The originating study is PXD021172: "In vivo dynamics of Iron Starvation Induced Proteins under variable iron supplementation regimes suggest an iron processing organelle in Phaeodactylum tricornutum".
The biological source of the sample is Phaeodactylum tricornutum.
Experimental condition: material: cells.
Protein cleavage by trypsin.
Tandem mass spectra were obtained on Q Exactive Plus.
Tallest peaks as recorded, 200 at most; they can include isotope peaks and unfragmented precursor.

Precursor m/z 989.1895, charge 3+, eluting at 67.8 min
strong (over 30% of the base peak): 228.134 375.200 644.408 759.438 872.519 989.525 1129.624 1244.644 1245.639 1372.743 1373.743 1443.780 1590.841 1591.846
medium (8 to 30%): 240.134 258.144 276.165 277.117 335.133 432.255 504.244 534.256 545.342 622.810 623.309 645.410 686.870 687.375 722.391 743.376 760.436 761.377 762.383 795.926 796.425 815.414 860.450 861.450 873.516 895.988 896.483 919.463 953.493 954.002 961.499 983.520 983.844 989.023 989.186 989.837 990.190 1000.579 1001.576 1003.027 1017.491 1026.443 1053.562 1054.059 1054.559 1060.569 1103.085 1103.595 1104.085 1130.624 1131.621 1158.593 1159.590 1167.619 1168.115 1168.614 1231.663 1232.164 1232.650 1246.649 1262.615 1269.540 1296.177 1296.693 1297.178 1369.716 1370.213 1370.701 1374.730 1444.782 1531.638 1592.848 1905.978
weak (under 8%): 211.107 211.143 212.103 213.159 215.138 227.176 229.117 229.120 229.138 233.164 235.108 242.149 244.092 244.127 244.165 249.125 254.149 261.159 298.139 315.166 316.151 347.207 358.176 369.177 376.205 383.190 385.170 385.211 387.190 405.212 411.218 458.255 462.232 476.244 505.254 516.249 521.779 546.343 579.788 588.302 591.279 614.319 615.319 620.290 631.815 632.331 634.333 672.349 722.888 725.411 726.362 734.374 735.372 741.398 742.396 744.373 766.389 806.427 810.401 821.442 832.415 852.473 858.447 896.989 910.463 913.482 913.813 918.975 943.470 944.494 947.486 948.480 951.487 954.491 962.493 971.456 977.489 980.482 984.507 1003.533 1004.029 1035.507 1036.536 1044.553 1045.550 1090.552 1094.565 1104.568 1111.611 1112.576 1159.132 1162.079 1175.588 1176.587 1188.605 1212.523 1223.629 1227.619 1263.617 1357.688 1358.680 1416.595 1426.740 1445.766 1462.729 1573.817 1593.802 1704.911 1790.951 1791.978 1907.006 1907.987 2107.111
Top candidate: NLFEKEVTVDSIFAKDEQIDVLGVTR
Confidence in the match: very high
Runners-up: none in contention
Precursor error: +0.8 ppm
Cleavages seen: 23 of 25
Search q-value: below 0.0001
Protein match: 60S ribosomal protein L3 (PHATR_13361, B5Y405)
Peak identities: 211.107 b2-NH3; 213.159 int VL; 228.134 b2; 229.117 int EV; 229.138 b2 M+1; 233.164 int LF-CO; 240.134 int EK-H2O; 242.149 int QI; 244.127 int KD; 249.125 int FE-CO; 258.144 int EK; 261.159 int LF; 276.165 y2; 277.117 int FE; 298.139 int TVD-H2O; 315.166 int AKD; 316.151 int TVD; 347.207 a3; 358.176 b3-NH3; 369.177 int EKE-H2O; 375.200 b3; 376.205 b3 M+1; 387.190 int EKE; 405.212 int FEK; 432.255 y4; 462.232 int FAKD; 504.244 b4; 521.779 b9-H2O 2+; 534.256 int FEKE; 545.342 y5; 546.343 y5 M+1; 579.788 b10-NH3 2+; 588.302 b10 2+; 614.319 b5-H2O; 615.319 b5-NH3; 622.810 b11-H2O 2+; 623.309 b11-H2O 2+ M+1; 631.815 b11 2+; 632.331 b5; 644.408 y6; 645.410 y6 M+1; 686.870 y12 2+; 687.375 y12 2+ M+1; 722.391 y13 2+; 722.888 y13 2+ M+1; 742.396 y7-NH3; 743.376 b6-H2O; 744.373 b6-H2O M+1; 759.438 y7; 760.436 y7 M+1; 761.377 b6; 762.383 b6 M+1; 795.926 y14 2+; 796.425 y14 2+ M+1; 852.473 y15 2+; 860.450 b7; 861.450 b7 M+1; 872.519 y8; 873.516 y8 M+1; 895.988 y16 2+; 896.483 y16 2+ M+1; 896.989 y16 2+ M+2; 910.463 b16-NH3 2+; 913.482 y24 3+; 913.813 y24 3+ M+1; 918.975 b16 2+; 943.470 b8-H2O; 944.494 y17-H2O 2+; 953.493 y17 2+; 954.002 y17 2+ M+1; 961.499 b8; 983.520 parent-NH3 3+; 989.186 parent 3+; 1000.579 y9; 1001.576 y9 M+1; 1003.027 y18 2+; 1003.533 y18 2+ M+1; 1004.029 y18 2+ M+2; 1044.553 y19-H2O 2+; 1053.562 y19 2+; 1054.059 y19 2+ M+1; 1054.559 y19 2+ M+2; 1060.569 b9; 1094.565 y20-NH3 2+; 1103.085 y20 2+; 1103.595 y20 2+ M+1; 1111.611 y10-H2O; 1112.576 y10-NH3; 1129.624 y10; 1130.624 y10 M+1; 1131.621 y10 M+2; 1158.593 y21-H2O 2+; 1167.619 y21 2+; 1168.115 y21 2+ M+1; 1168.614 y21 2+ M+2; 1175.588 b10; 1176.587 b10 M+1; 1227.619 y11-NH3; 1231.663 y22 2+; 1232.164 y22 2+ M+1; 1244.644 y11; 1245.639 y11 M+1; 1246.649 y11 M+2; 1262.615 b11; 1263.617 b11 M+1; 1296.177 b23 2+; 1357.688 b12-H2O; 1358.680 b12-H2O M+1; 1369.716 y24 2+; 1370.213 y24 2+ M+1; 1372.743 y12; 1373.743 y12 M+1; 1426.740 y13-NH3; 1443.780 y13; 1444.782 y13 M+1; 1573.817 y14-NH3; 1590.841 y14; 1591.846 y14 M+1; 1592.848 y14 M+2; 1593.802 b14; 1704.911 b15-NH3; 1790.951 y16; 1905.978 y17